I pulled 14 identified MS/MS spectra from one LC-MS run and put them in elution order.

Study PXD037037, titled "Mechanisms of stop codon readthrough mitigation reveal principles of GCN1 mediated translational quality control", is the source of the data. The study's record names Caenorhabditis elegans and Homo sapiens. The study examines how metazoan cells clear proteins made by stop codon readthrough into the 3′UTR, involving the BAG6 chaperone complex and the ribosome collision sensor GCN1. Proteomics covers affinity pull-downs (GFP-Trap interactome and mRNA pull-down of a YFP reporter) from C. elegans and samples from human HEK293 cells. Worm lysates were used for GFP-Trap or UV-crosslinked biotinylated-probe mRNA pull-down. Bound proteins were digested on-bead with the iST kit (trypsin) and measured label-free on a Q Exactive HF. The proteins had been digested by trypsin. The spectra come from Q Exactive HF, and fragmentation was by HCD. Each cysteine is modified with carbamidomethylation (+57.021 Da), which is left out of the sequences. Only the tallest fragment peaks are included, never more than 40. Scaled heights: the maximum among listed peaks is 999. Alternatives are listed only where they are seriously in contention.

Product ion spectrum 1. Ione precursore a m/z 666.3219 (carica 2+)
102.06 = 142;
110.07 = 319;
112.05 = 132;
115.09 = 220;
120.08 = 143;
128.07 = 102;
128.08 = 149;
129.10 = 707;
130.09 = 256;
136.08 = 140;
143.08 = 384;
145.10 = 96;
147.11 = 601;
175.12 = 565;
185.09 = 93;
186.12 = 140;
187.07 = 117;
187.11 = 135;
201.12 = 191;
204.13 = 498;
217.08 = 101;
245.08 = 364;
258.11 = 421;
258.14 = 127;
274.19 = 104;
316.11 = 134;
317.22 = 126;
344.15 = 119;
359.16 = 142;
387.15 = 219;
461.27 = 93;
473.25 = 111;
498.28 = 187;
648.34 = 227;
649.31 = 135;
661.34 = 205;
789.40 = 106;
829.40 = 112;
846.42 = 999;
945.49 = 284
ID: AADEVGQYSHVR, very high, 99%
Molecular formula: C56H86N18O20; Explained intensity: 58%; Taxon: Caenorhabditis elegans
Assigned peaks: E immonium = 102.06 | H immonium = 110.07 | a2 = 115.09 | Y immonium = 136.08 | b2 = 143.08 | y1 = 175.12 | int. AD = 187.07 | int. DE-CO = 217.08 | int. DE = 245.08 | b3 = 258.11 | y2 = 274.19 | int. ADE = 316.11 | int. DEV = 344.15 | a4 = 359.16 | b4 = 387.15 | y8^2 = 473.25 | y4 = 498.28 | y5 = 661.34 | y6 = 789.40 | y7-NH3 = 829.40 | y7 = 846.42 | y8 = 945.49

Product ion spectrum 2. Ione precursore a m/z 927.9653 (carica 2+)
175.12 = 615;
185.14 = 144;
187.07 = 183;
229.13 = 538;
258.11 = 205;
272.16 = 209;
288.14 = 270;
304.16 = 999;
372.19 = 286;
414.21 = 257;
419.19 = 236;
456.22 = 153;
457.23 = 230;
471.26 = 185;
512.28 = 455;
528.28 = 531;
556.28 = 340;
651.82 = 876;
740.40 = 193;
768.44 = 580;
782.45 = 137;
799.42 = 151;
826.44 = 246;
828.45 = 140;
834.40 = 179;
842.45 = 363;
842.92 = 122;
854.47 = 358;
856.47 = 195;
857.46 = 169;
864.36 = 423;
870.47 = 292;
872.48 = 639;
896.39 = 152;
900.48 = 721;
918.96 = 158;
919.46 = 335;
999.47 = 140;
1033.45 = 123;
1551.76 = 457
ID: AVPVADLRHPQHDDER, high, 90%
Molecular formula: C78H123N27O26; Explained intensity: 33%; Taxon: Caenorhabditis elegans
Assigned peaks: y1 = 175.12 | y2 = 304.16 | y3 = 419.19 | y10^2 = 651.82 | y14-NH3^2 = 834.40 | y14^2 = 842.92 | y7 = 896.39 | precursor-H2O^2 = 918.96 | precursor-NH3^2 = 919.46 | y8 = 1033.45 | b14 = 1551.76

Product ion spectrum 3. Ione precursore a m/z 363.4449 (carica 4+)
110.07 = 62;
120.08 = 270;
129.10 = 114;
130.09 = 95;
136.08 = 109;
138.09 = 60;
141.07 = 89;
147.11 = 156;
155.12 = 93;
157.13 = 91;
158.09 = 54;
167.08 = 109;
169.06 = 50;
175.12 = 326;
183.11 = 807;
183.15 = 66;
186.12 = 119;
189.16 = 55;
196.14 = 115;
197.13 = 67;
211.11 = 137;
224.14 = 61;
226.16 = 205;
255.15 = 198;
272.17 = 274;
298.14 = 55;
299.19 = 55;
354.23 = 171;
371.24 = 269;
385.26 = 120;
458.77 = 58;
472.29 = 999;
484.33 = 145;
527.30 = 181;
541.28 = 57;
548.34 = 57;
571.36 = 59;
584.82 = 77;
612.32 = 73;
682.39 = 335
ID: ANPDHLRPIFDR, high, 90%
Molecular formula: C64H99N21O18; Explained intensity: 20%; Taxon: Caenorhabditis elegans
Assigned peaks: H immonium = 110.07 | F immonium = 120.08 | a2 = 158.09 | b2-NH3 = 169.06 | y1 = 175.12 | a3 = 255.15 | y7^2 = 458.77 | y8^2 = 527.30 | y9^2 = 584.82

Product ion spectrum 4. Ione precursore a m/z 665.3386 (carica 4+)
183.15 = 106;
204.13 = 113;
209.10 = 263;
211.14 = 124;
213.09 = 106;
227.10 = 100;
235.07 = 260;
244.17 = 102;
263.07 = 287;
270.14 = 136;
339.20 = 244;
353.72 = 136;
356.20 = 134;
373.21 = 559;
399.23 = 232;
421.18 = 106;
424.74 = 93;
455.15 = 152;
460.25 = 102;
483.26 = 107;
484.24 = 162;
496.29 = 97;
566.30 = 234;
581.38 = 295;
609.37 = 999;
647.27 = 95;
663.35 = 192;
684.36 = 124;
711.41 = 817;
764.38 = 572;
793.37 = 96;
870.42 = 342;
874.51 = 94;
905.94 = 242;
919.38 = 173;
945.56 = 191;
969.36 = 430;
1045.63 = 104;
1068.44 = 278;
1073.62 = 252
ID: RIEPLPPAAQHDSDPDAHPIQPEK, very high, 99%
Molecular formula: C116H180N34O38; Explained intensity: 77%; Taxon: Caenorhabditis elegans
Assigned peaks: int. PL-CO = 183.15 | int. AH = 209.10 | int. PL = 211.14 | int. DP = 213.09 | int. EP = 227.10 | int. PIQ = 339.20 | b6^2 = 353.72 | y6^2 = 356.20 | y3 = 373.21 | b3 = 399.23 | int. PDAH = 421.18 | y7^2 = 424.74 | int. HDSD = 455.15 | y8^2 = 460.25 | y4-H2O = 483.26 | y4-NH3 = 484.24 | b4 = 496.29 | y10^2 = 566.30 | a5 = 581.38 | b5 = 609.37 | b12^2 = 663.35 | y6 = 711.41 | b14^2 = 764.38 | y14^2 = 793.37 | b16^2 = 870.42 | b8 = 874.51 | b17^2 = 905.94 | b9 = 945.56 | b10 = 1073.62

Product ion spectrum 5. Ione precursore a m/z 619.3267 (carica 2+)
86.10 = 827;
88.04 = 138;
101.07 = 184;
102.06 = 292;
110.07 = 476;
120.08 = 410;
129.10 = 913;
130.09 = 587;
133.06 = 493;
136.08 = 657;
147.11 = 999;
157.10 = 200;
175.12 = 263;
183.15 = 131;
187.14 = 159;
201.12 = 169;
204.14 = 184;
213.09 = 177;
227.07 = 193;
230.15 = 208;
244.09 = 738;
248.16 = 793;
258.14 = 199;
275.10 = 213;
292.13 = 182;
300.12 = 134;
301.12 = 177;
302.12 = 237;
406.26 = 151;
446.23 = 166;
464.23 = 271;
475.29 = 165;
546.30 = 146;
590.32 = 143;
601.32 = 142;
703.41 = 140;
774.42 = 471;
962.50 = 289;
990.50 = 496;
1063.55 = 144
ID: RLEFIDSETK, high, 90%
Molecular formula: C54H88N14O19; Explained intensity: 53%; Taxon: Caenorhabditis elegans
Assigned peaks: L/I immonium = 86.10 | D immonium = 88.04 | E immonium = 102.06 | F immonium = 120.08 | y1-H2O = 129.10 | y1-NH3 = 130.09 | y1 = 147.11 | y2-H2O = 230.15 | y2 = 248.16 | y4 = 464.23 | b4 = 546.30 | b6 = 774.42 | a8 = 962.50 | b8 = 990.50 | y9-H2O = 1063.55

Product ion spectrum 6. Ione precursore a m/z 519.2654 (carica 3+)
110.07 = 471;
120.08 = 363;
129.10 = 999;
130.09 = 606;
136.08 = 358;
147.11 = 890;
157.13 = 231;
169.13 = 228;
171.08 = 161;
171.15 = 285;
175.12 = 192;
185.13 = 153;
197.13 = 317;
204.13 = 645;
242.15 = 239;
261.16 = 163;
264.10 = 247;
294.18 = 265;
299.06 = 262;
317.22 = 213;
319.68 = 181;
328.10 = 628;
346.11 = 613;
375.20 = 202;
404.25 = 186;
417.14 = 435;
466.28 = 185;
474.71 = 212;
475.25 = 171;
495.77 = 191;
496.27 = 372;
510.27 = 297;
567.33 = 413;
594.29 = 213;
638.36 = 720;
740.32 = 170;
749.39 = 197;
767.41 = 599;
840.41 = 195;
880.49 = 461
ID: ESM(ox)ALQLEATYRK, very high, 99%
Molecular formula: C66H110N18O23S; Explained intensity: 58%; Taxon: Caenorhabditis elegans
Assigned peaks: y1-H2O = 129.10 | y1-NH3 = 130.09 | Y immonium = 136.08 | y1 = 147.11 | int. AL-CO = 157.13 | int. AL = 185.13 | int. LQ = 242.15 | y5^2 = 319.68 | b3-H2O = 346.11 | y6-H2O^2 = 375.20 | b4-H2O = 417.14 | y3 = 466.28 | y8-H2O^2 = 495.77 | y8-NH3^2 = 496.27 | y4 = 567.33 | y5 = 638.36 | y6-H2O = 749.39 | y6 = 767.41 | y7 = 880.49

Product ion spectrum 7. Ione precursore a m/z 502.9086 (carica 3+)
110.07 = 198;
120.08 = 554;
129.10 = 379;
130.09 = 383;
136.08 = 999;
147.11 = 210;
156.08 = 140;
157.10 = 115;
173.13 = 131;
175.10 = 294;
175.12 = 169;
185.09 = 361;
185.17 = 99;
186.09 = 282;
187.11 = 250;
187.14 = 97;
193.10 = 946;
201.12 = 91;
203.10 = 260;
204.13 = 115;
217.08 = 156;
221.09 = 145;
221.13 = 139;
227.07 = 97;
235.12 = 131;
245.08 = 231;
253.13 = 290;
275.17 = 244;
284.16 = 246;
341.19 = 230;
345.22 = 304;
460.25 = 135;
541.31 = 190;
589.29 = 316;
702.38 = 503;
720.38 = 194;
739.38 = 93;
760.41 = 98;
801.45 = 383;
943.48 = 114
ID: GYEDVDSSISLHGK, high, 90%
Molecular formula: C64H99N17O25; Explained intensity: 40%; Taxon: Caenorhabditis elegans
Assigned peaks: H immonium = 110.07 | y1-H2O = 129.10 | y1-NH3 = 130.09 | Y immonium = 136.08 | y1 = 147.11 | y2-NH3 = 187.11 | a2 = 193.10 | y2 = 204.13 | b2 = 221.09 | y3 = 341.19 | y5 = 541.31 | y9 = 943.48

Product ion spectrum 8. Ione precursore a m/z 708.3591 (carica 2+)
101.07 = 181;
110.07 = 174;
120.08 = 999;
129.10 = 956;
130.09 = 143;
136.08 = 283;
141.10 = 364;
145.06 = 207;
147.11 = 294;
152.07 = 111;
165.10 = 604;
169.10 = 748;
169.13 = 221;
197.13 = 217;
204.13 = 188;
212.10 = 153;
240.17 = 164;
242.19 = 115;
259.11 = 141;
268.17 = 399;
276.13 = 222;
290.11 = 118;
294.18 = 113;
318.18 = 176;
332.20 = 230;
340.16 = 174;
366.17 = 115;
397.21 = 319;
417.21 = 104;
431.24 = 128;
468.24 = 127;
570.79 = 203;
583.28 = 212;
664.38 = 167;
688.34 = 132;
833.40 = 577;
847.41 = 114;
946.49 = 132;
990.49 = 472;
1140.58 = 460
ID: FQPNQIQEHFK, very high, 99%
Molecular formula: C65H94N18O18; Explained intensity: 39%; Taxon: Caenorhabditis elegans
Assigned peaks: Q immonium = 101.07 | H immonium = 110.07 | F immonium = 120.08 | y1-H2O = 129.10 | y1-NH3 = 130.09 | y1 = 147.11 | b2-NH3 = 259.11 | b2 = 276.13 | y2 = 294.18 | int. QPN = 340.16 | y3 = 431.24 | y9^2 = 570.79 | y5 = 688.34 | y9 = 1140.58

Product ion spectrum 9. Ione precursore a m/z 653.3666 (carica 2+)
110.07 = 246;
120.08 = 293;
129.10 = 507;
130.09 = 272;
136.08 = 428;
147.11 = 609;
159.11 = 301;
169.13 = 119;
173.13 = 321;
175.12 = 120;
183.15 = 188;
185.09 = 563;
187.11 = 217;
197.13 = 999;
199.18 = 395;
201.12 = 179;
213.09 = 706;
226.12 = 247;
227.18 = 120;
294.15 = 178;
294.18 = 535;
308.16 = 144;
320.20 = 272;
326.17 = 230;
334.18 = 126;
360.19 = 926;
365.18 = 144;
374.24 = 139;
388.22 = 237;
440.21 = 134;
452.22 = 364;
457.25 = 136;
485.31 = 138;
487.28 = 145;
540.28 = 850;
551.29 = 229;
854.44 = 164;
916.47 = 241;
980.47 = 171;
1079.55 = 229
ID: ILPQDLHDNLK, high, 90%
Molecular formula: C58H96N16O18; Explained intensity: 28%; Taxon: Caenorhabditis elegans
Assigned peaks: H immonium = 110.07 | y1-H2O = 129.10 | y1-NH3 = 130.09 | y1 = 147.11 | a2 = 199.18 | b2 = 227.18 | y3 = 374.24 | y9^2 = 540.28 | y7 = 854.44 | y9 = 1079.55
Likely interfering peptide: DPLNDTVVSAM(ox)K, 2+, precursor 653.32. Ions: b2 = 213.09 | y2 = 294.15 | b3 = 326.17 | y3 = 365.18 | b4 = 440.21 | y4 = 452.22 | y5 = 551.29 | y9 = 980.47

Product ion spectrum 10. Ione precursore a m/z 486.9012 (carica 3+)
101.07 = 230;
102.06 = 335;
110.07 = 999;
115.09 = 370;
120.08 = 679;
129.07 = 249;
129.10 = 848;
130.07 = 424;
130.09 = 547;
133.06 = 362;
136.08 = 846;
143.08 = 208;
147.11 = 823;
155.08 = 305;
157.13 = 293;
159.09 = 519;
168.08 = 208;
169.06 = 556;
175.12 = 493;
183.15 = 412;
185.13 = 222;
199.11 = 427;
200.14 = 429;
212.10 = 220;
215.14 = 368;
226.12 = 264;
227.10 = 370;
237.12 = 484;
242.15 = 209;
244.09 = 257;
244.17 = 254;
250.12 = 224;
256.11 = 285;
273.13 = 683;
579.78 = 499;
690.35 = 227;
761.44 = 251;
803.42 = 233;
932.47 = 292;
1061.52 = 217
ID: NWPEELEEREK, very high, 99%
Molecular formula: C63H95N17O23; Explained intensity: 32%; Taxon: Caenorhabditis elegans
Assigned peaks: E immonium = 102.06 | y1-H2O = 129.10 | y1-NH3 = 130.09 | y1 = 147.11 | W immonium = 159.09 | a2 = 273.13 | y9^2 = 579.78 | y5 = 690.35 | y6 = 803.42 | y7 = 932.47 | y8 = 1061.52

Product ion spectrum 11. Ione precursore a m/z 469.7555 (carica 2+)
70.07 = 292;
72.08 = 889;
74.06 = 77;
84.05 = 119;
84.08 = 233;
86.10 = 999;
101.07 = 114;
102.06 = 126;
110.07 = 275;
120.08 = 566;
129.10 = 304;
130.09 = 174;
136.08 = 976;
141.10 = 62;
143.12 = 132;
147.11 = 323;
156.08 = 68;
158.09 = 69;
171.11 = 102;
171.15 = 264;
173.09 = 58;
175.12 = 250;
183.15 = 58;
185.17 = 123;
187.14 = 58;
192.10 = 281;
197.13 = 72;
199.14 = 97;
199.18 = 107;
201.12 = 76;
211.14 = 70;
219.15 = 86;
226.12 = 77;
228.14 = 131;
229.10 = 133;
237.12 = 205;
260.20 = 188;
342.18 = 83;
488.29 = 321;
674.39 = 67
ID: YTSVPMLK, high, 95%
Molecular formula: C43H71N9O12S; Explained intensity: 61%; Taxon: Caenorhabditis elegans
Assigned peaks: P immonium = 70.07 | V immonium = 72.08 | T immonium = 74.06 | K-NH3 immonium = 84.08 | L/I immonium = 86.10 | y1-H2O = 129.10 | y1-NH3 = 130.09 | Y immonium = 136.08 | y1 = 147.11 | int. VP = 197.13 | int. PM = 229.10 | a2 = 237.12 | y2 = 260.20 | int. PML = 342.18 | y4 = 488.29 | y6 = 674.39

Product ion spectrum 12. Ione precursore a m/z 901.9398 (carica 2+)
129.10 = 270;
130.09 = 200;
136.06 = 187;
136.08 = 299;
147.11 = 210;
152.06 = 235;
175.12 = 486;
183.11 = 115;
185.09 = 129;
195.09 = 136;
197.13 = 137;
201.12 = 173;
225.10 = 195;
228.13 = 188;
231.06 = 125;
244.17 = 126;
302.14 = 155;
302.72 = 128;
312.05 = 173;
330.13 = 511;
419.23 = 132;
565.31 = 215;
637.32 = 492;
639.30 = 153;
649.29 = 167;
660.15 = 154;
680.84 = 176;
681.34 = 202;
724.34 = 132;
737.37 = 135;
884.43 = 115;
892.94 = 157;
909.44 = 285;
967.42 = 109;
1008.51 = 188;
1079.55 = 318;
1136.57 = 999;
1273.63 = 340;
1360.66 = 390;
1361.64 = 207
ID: DDVLSHGAVTNEYLNR, very high, 99%
Molecular formula: C76H119N23O28; Explained intensity: 71%; Taxon: Caenorhabditis elegans
Assigned peaks: Y immonium = 136.08 | y1 = 175.12 | int. LS-H2O = 183.11 | int. HG = 195.09 | int. LS = 201.12 | int. SH = 225.10 | int. LN = 228.13 | b2 = 231.06 | a3 = 302.14 | b3 = 330.13 | y4 = 565.31 | y11^2 = 637.32 | b6-H2O = 649.29 | y12^2 = 680.84 | y12^2 isotope = 681.34 | b7 = 724.34 | y13^2 = 737.37 | precursor-H2O^2 = 892.94 | y7 = 909.44 | y8 = 1008.51 | y9 = 1079.55 | y10 = 1136.57 | y11 = 1273.63 | y12 = 1360.66

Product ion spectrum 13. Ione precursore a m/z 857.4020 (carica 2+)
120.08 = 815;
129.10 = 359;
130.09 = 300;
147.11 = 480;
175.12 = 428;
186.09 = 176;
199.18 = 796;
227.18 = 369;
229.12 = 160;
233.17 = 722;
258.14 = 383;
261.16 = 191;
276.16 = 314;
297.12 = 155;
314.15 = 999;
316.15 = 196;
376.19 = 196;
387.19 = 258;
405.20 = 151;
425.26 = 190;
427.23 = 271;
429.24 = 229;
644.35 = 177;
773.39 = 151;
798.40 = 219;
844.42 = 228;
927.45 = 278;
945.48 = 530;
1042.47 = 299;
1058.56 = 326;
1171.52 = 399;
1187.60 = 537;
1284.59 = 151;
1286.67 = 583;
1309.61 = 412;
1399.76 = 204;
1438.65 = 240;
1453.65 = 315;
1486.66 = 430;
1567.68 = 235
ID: FLDEYQRLEDEEK, high, 90%
Molecular formula: C75H112N18O28; Explained intensity: 39%; Taxon: Caenorhabditis elegans
Assigned peaks: F immonium = 120.08 | y1-H2O = 129.10 | y1-NH3 = 130.09 | y1 = 147.11 | a2 = 233.17 | y2-H2O = 258.14 | b2 = 261.16 | y2 = 276.16 | b3 = 376.19 | y3-H2O = 387.19 | y3 = 405.20 | b10 = 1309.61 | b11 = 1438.65 | y11 = 1453.65 | b12 = 1567.68

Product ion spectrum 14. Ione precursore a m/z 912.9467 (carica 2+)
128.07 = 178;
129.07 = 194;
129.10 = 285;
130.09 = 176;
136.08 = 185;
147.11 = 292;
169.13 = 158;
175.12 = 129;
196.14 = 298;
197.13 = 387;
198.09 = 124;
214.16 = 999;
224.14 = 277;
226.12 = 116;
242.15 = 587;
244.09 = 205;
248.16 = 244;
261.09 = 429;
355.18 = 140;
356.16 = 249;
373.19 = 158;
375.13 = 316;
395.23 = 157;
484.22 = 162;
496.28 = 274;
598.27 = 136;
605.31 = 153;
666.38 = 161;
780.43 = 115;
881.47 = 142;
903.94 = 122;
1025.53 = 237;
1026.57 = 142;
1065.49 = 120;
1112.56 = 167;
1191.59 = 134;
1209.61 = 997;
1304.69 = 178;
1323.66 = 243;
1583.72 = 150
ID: QIMENPSGSTNGLTFTK, very high, 99%
Molecular formula: C77H125N21O28S; Explained intensity: 75%; Taxon: Caenorhabditis elegans
Assigned peaks: y1-H2O = 129.10 | y1-NH3 = 130.09 | y1 = 147.11 | a2 = 214.16 | b2-H2O = 224.14 | b2 = 242.15 | int. EN = 244.09 | y2 = 248.16 | int. ME = 261.09 | b3-H2O = 355.18 | b3-NH3 = 356.16 | b3 = 373.19 | int. MEN = 375.13 | y3 = 395.23 | b4-H2O = 484.22 | y4 = 496.28 | b5-H2O = 598.27 | y12^2 = 605.31 | y6 = 666.38 | y7 = 780.43 | y8 = 881.47 | precursor-H2O^2 = 903.94 | y10 = 1025.53 | y11 = 1112.56 | y12 = 1209.61 | y13 = 1323.66